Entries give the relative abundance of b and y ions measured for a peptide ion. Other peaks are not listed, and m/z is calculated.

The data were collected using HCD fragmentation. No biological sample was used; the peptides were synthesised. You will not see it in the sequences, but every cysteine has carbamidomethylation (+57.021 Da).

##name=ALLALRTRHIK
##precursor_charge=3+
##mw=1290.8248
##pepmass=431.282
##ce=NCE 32
peak_mz            Relative intensity assignment
========================================================
147.113            5                  y1
185.128            9                  b2
260.197            2                  y2
298.213            1                  b3
370.245            1                  b7^2
397.256            2                  y3
405.756            1                  y6^2
448.295            1                  b8^2
462.299            2                  y7^2
497.817            26                 y8^2
516.825            1                  b9^2
553.357            1                  y4
554.359            100                y9^2
573.367            1                  b10^2
610.901            23                 y10^2
654.405            1                  y5
895.584            1                  b8

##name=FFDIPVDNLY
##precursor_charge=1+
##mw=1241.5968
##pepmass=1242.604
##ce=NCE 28
peak_mz            Relative intensity assignment
========================================================
182.081            1                  y1
295.144            4                  b2
410.171            44                 b3
523.255            8                  b4
524.235            2                  y4
620.308            4                  b5
623.304            1                  y5
719.376            3                  b6
720.356            100                y6
833.440            6                  y7
834.403            2                  b7
948.446            12                 b8
1061.530           8                  b9

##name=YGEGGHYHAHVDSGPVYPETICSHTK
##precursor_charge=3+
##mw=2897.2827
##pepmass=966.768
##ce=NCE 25
peak_mz            Relative intensity assignment
========================================================
248.160            4                  y2
385.219            5                  y3
472.251            3                  y4
536.758            16                 y9^2
555.231            12                 b10^2
604.765            14                 b11^2
618.290            8                  y10^2
632.282            7                  y5
662.279            20                 b12^2
705.795            9                  b13^2
716.350            9                  y12^2
734.305            20                 b14^2
744.861            5                  y13^2
745.366            5                  y6
764.300            4                  b7
782.832            5                  b15^2
788.377            8                  y14^2
832.366            64                 b16^2
845.891            3                  y15^2
846.414            8                  y7
913.898            100                b17^2
962.424            4                  b18^2
963.954            5                  y17^2
972.396            5                  b9
975.456            3                  y8
999.473            4                  y18^2
1026.945           5                  b19^2
1068.002           4                  y19^2
1072.509           96                 y9
1109.455           6                  b10
1235.573           24                 y10
1334.641           4                  y11
1431.694           10                 y12
1467.604           4                  b14
1488.715           4                  y13
1575.747           7                  y14
1690.774           3                  y15

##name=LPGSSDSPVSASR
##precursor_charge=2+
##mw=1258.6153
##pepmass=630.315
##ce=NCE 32
peak_mz            Relative intensity assignment
========================================================
175.119            7                  y1
211.144            6                  b2
262.151            2                  y2
268.166            2                  b3
308.674            1                  y6^2
333.188            2                  y3
355.198            2                  b4
420.220            4                  y4
557.257            2                  b6
573.773            100                y12^2
616.341            16                 y6
703.373            17                 y7
818.400            7                  y8
905.432            9                  y9
992.464            7                  y10
1049.486           24                 y11
1146.539           5                  y12

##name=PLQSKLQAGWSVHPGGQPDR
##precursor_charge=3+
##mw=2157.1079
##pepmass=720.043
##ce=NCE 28
peak_mz            Relative intensity assignment
========================================================
175.119            13                 y1
211.144            15                 b2
339.203            18                 b3
363.680            15                 y7^2
387.199            4                  y3
426.235            6                  b4
432.210            20                 y8^2
481.744            2                  y9^2
525.260            3                  y10^2
554.330            10                 b5
629.300            9                  y6
646.810            15                 y12^2
667.414            6                  b6
682.329            10                 y13^2
716.888            42                 b13^2
726.353            100                y7
746.358            10                 y14^2
795.472            2                  b7
802.900            27                 y15^2
863.412            19                 y8
866.509            3                  b8
866.948            9                  y16^2
886.466            3                  b17^2
910.464            28                 y17^2
962.480            3                  y9
974.493            14                 y18^2
992.505            12                 b19^2
1031.035           3                  y19^2
1049.512           7                  y10
1292.613           8                  y12
1295.711           12                 b12
1432.770           2                  b13

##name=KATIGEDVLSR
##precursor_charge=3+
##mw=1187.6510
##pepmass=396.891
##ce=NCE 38
peak_mz            Relative intensity assignment
========================================================
175.119            52                 y1
188.121            1                  y3^2
200.139            12                 b2
237.655            1                  y4^2
262.151            59                 y2
301.187            11                 b3
375.235            100                y3
414.271            7                  b4
471.293            6                  b5
474.303            21                 y4
589.330            13                 y5
600.335            4                  b6
715.362            10                 b7
718.373            1                  y6
775.394            1                  y7
814.430            1                  b8

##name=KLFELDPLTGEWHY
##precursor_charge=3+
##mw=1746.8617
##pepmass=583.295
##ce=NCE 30
peak_mz            Relative intensity assignment
========================================================
182.081            3                  y1
242.186            4                  b2
316.194            1                  b5^2
319.140            26                 y2
346.145            1                  y5^2
373.708            4                  b6^2
389.255            3                  b3
396.669            14                 y6^2
422.234            24                 b7^2
478.776            1                  b8^2
501.738            22                 y8^2
505.219            22                 y3
518.297            9                  b4
529.300            6                  b9^2
559.251            1                  y9^2
631.381            14                 b5
634.262            7                  y4
691.283            48                 y5
715.372            1                  b12^2
746.408            100                b6
792.331            97                 y6
843.461            27                 b7
905.415            6                  y7
956.545            21                 b8
1002.468           5                  y8
1057.593           1                  b9
1117.495           1                  y9

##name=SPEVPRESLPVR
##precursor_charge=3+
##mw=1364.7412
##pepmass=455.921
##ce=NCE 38
peak_mz            Relative intensity assignment
========================================================
175.119            53                 y1
185.092            12                 b2
186.124            5                  y3^2
274.187            2                  y2
314.135            7                  b3
371.240            13                 y3
398.203            2                  b7^2
428.754            2                  y7^2
477.280            47                 y8^2
484.324            2                  y4
526.814            63                 y9^2
571.356            8                  y5
591.336            100                y10^2
596.322            1                  b11^2
639.862            17                 y11^2
700.399            11                 y6
795.400            2                  b7